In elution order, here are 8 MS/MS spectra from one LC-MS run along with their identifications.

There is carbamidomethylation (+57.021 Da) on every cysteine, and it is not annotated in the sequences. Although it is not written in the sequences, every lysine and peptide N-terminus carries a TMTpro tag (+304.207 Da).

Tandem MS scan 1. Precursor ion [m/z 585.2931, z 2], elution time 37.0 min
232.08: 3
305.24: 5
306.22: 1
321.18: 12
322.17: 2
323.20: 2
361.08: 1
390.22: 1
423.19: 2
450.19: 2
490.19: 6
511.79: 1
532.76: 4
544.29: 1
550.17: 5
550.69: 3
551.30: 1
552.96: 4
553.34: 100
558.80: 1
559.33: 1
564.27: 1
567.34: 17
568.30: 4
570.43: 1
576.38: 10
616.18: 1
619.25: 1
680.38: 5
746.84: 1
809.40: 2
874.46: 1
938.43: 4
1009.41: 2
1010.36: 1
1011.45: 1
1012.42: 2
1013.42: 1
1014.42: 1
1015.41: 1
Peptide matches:
* IM(ox)DEEGR	probable, 90%
Molecular formula: C41[13C]7H81N11[15N]2O18S | Calculated mass: 1168.5719 Da | Protein match: Pyruvate kinase (KY5_1972c, A0A291Q5B4) | Organism: Streptomyces formicae | Neutral mass: 1168.572 Da
Assignments: 232.08 [y(2)] | 490.19 [y(4)] | 576.38 [precursor-H2O++] | 680.38 [b(3)] | 809.40 [b(4)] | 938.43 [b(5)]

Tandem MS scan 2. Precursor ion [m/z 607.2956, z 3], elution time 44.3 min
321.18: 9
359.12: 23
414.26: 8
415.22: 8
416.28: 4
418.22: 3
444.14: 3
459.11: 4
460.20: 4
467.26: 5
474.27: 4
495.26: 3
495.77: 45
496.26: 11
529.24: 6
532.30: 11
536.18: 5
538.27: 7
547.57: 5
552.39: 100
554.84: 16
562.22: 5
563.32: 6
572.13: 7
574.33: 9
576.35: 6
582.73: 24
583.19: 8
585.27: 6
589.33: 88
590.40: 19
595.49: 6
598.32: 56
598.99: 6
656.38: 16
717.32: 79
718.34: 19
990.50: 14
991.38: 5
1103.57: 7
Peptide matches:
* AAAADDGGGLPSDNER	probable, 90%
Molecular formula: C67[13C]7H119N21[15N]2O30 | Calculated mass: 1818.8669 Da | Protein match: ATPase component of ABC transporter (KY5_0005c, A0A291QNM4) | Organism: Streptomyces formicae | Neutral mass: 1818.865 Da
Assignments: 359.12 [y(6)++] | 418.22 [y(3)] | 444.14 [y(8)++] | 467.26 [b(8)++] | 495.77 [b(9)++] | 552.39 [b(10)++] | 589.33 [b(4)] | 590.40 [b(4) iso1] | 717.32 [y(6)] | 718.34 [y(6) iso1] | 990.50 [b(9)] | 991.38 [b(9) iso1] | 1103.57 [b(10)]

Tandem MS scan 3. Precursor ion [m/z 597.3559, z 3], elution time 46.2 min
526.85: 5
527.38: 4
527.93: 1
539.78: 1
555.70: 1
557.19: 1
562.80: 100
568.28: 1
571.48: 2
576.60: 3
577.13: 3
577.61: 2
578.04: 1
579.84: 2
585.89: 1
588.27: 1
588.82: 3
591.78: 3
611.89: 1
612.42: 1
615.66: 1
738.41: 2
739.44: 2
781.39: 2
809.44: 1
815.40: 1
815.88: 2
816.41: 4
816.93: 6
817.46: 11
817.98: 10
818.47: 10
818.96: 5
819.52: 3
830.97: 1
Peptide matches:
* KVTDAVHAAGGR	probable, 90%
Molecular formula: C65[13C]14H134N20[15N]4O22 | Calculated mass: 1789.0456 Da | Protein match: 2,4-dienoyl-CoA reductase [NADPH] (KY5_1781c, A0A291Q514) | Organism: Streptomyces formicae | Neutral mass: 1789.046 Da
Assignments: 562.80 [b(5)++] | 738.41 [y(8)]

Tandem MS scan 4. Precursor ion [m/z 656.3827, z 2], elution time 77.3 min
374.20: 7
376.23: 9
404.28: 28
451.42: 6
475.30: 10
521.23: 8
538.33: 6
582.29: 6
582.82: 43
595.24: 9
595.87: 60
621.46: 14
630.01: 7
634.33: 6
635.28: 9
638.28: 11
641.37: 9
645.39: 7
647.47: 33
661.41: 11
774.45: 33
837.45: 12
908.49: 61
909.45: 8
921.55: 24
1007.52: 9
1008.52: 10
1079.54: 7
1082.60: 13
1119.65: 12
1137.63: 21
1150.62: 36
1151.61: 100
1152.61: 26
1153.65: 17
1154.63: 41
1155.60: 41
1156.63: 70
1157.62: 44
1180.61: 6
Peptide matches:
* VASVIFSER	confident, 99%
Molecular formula: C53[13C]7H99N13[15N]2O17 | Calculated mass: 1310.7519 Da | Protein match: Long-chain-fatty-acid--CoA ligase (KY5_0297c, A0A291Q1D9) | Organism: Streptomyces formicae | Neutral mass: 1310.751 Da
Assignments: 374.20 [y(3)-NH3] | 376.23 [a(1)] | 404.28 [b(1)] | 475.30 [b(2)] | 521.23 [y(4)-NH3] | 538.33 [y(4)] | 634.33 [y(5)-NH3] | 647.47 [precursor-H2O++] | 661.41 [b(4)] | 774.45 [b(5)] | 837.45 [y(7)] | 908.49 [y(8)] | 909.45 [y(8) iso1] | 921.55 [b(6)] | 1008.52 [b(7)] | 1119.65 [b(8)-H2O] | 1137.63 [b(8)]

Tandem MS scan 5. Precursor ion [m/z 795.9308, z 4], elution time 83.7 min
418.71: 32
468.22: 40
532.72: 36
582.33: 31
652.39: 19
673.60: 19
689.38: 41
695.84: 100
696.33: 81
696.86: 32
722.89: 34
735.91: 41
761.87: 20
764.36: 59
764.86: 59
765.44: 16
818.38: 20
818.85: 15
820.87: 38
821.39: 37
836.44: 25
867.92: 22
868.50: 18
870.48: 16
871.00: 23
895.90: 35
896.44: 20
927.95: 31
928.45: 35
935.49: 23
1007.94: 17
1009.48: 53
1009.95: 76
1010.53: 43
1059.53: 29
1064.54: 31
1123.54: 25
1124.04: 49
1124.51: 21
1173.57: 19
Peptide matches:
* GAQQFVEVYDVIHPTQPLESPRPLR	probable, 90%
Molecular formula: C138[13C]7H227N37[15N]2O41 | Calculated mass: 3179.7052 Da | Protein match: Dimethylglycine oxidase (KY5_1140, A0A291Q3R3) | Organism: Streptomyces formicae | Neutral mass: 3179.694 Da
Assignments: 673.60 [y(17)+++] | 689.38 [b(4)] | 695.84 [y(12)++] | 764.86 [y(13)++] | 818.38 [b(5)-H2O or b(12)-H2O++] | 820.87 [y(14)++] | 836.44 [b(5)] | 870.48 [y(15)++] | 895.90 [b(13)++] | 928.45 [y(16)++] | 935.49 [b(6)] | 1009.95 [y(17)++] | 1059.53 [y(18)++ or b(16)++] | 1064.54 [y(9) or b(7)] | 1124.04 [y(19)++] | 1173.57 [y(20)++]

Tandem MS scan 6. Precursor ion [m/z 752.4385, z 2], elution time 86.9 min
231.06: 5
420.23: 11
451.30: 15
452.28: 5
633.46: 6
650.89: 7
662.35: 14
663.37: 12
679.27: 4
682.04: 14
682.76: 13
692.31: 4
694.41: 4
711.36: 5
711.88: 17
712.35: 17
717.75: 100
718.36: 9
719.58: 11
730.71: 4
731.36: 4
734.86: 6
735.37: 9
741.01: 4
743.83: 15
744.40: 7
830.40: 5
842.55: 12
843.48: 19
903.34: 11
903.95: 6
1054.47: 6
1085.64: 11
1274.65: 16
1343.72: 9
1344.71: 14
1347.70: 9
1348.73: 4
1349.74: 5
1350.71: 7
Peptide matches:
* DLEPFFK	probable, 85%
Molecular formula: C60[13C]14H112N10[15N]4O18 | Calculated mass: 1502.8630 Da | Protein match: Putative secreted solute-binding protein (KY5_6176, A0A291QI87) | Organism: Streptomyces formicae | Neutral mass: 1502.862 Da
Assignments: 420.23 [b(1)] | 451.30 [y(1)] | 452.28 [y(1) iso1] | 662.35 [b(3)] | 731.36 [a(4)] | 842.55 [y(4)]

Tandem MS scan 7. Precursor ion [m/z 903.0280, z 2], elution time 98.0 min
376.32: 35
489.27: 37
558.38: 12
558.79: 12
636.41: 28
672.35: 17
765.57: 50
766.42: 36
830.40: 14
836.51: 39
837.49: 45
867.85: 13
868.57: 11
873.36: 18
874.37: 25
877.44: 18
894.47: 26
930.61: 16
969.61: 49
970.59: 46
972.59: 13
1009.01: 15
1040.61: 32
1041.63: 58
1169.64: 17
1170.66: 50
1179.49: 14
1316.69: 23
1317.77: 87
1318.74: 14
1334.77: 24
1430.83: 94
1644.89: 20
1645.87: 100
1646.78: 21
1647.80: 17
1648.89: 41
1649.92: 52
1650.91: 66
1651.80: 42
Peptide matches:
* ALFEAPTVAELALR	probable, 90%
Molecular formula: C77[13C]7H138N18[15N]2O23 | Calculated mass: 1804.0419 Da | Protein match: Siderophore biosynthesis non-ribosomal peptide synthetase modules (KY5_0291, A0A291Q0P4) | Organism: Streptomyces formicae | Neutral mass: 1804.041 Da
Assignments: 376.32 [b(1)] | 489.27 [b(2)] | 636.41 [b(3)] | 672.35 [y(6)] | 765.57 [b(4)] | 836.51 [b(5)] | 969.61 [y(9)] | 1040.61 [y(10)] | 1169.64 [y(11)] | 1316.69 [y(12)]

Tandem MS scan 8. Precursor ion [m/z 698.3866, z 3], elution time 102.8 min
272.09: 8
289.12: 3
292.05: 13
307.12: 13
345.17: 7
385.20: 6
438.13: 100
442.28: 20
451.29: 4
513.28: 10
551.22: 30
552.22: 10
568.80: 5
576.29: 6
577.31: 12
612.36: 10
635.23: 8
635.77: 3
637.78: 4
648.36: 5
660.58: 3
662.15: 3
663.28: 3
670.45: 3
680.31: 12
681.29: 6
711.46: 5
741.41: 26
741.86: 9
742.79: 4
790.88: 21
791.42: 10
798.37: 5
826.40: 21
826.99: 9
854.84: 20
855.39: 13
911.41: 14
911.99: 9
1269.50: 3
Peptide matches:
* ELIEDSYDLVVAGLPR	probable, 90%
Molecular formula: C88[13C]7H154N20[15N]2O30 | Calculated mass: 2092.1377 Da | Protein match: Putative MmcQ-like protein (KY5_2655c, A0A291Q872) | Organism: Streptomyces formicae | Neutral mass: 2092.138 Da
Assignments: 272.09 [y(2)] | 307.12 [y(6)++] | 385.20 [y(3)] | 442.28 [y(4)] | 513.28 [y(5)] | 612.36 [y(6)] | 635.23 [b(8)++] | 660.58 [b(3)] | 711.46 [y(7)] | 741.41 [b(10)++] | 790.88 [b(11)++] | 826.40 [b(12)++] | 854.84 [b(13)++] | 911.41 [b(14)++] | 1269.50 [b(8)]

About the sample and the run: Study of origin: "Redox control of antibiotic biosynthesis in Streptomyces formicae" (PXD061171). Biological source: Streptomyces formicae. Conditions of this sample: material: whole-cell biomass; medium: SFM agar; time: 5 days growth. Digestion: trypsin. Spectra were recorded on Orbitrap Eclipse using CID fragmentation. Low-resolution MS/MS; allow 0.5 m/z on fragment masses.